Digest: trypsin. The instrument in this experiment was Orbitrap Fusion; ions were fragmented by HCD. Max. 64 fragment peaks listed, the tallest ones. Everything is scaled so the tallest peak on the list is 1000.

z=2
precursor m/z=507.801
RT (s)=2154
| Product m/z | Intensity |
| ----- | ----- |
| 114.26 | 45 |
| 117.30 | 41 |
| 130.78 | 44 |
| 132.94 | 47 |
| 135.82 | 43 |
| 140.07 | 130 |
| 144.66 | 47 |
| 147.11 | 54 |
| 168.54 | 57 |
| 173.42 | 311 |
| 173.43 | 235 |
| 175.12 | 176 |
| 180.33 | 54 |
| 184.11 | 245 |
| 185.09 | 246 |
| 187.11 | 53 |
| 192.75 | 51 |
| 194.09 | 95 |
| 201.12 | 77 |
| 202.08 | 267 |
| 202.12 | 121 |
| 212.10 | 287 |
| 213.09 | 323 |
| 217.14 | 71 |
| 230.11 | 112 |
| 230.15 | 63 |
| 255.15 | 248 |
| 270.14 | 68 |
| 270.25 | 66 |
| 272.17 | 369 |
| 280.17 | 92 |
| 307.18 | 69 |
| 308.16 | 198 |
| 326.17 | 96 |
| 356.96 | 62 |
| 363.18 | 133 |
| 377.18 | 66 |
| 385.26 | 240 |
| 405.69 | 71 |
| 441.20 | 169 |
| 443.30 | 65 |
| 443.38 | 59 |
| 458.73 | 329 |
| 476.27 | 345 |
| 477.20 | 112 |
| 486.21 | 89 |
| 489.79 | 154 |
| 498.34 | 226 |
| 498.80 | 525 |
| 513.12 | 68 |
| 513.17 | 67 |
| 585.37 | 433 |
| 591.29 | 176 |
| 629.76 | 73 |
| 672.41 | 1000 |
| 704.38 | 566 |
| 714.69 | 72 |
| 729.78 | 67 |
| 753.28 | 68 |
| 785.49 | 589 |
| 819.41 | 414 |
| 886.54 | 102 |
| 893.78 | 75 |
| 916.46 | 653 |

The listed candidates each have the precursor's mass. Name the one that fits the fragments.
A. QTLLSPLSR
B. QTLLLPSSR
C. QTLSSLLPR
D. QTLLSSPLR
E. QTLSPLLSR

C, sequence QTLSSLLPR.

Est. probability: 99%
Peak assignments:
- 175.12: y1
- 201.12: int LS
- 202.12: a2
- 212.10: b2-18
- 213.09: b2-17
- 230.11: b2
- 255.15: y2-17
- 272.17: y2
- 326.17: b3-17
- 385.26: y3
- 498.34: y4
- 498.80: precursor-18(2+)
- 585.37: y5
- 672.41: y6
- 785.49: y7
- 886.54: y8